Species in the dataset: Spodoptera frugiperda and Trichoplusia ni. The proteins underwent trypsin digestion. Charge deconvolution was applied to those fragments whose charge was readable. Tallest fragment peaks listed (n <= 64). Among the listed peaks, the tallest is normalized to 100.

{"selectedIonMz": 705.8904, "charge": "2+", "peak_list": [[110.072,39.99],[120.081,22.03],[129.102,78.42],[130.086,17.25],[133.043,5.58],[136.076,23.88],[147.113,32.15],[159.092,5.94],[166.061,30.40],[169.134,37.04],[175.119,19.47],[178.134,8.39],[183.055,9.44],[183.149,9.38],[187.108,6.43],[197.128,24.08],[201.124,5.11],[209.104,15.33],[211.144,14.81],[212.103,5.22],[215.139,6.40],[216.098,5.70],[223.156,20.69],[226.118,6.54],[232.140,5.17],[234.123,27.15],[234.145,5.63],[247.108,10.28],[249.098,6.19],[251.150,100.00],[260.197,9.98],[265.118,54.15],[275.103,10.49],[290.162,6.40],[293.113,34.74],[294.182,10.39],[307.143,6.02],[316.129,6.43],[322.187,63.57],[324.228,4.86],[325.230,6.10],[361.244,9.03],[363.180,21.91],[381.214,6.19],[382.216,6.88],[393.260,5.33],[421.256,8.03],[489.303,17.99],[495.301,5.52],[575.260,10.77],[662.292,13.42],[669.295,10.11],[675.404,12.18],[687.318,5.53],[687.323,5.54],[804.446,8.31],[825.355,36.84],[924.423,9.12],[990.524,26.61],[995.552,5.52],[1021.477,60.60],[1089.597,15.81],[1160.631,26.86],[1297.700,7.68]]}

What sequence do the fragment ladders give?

Precursor (2+) at m/z 705.8904: neutral mass 1409.766 Da.

y series | from C-terminus | start H2O + H+ (19.018):
y1 147.113: +128.095 = K
y2 260.197: +113.084 = L/I
y3 361.244: +101.047 = T
y 489.303: +128.059 = a gap that could be Q, or A + G
y 675.404: +186.101 = a gap that could be S + V
y 804.446: +129.042 = E
y 990.524: +186.078 = W
y 1089.597: +99.073 = V
y 1160.631: +71.034 = A
y 1297.700: +137.069 = H
From the final y ion to the full peptide (MH+): 113.07 = L/I

b ladder (N-terminus first), start = proton (1.007):
b2 251.150: +250.143 = a gap that could be H + L/I
b3 322.187: +71.037 = A
b4 421.256: +99.069 = V

Reading, N- to C-terminus: LHAVWE{186.101}{128.059}TLK (unresolved stretches are given as masses). Each L may be isoleucine.

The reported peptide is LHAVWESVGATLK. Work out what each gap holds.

186.101: SV, 186.100 by calculation
128.059: GA, 128.059 by calculation
Calculated mass 1409.767 Da; observed 1409.766 Da.

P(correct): 0.99
Peaks accounted for: 110.072 -> immonium H | 129.102 -> y1-H2O | 130.086 -> y1-NH3 | 147.113 -> y1 | 159.092 -> immonium W | 223.156 -> a2 | 251.150 -> b2 | 260.197 -> y2 | 322.187 -> b3 | 361.244 -> y3 | 393.260 -> a4 | 421.256 -> b4 | 489.303 -> y5 | 675.404 -> y7 | 804.446 -> y8 | 990.524 -> y9 | 1089.597 -> y10 | 1160.631 -> y11 | 1297.700 -> y12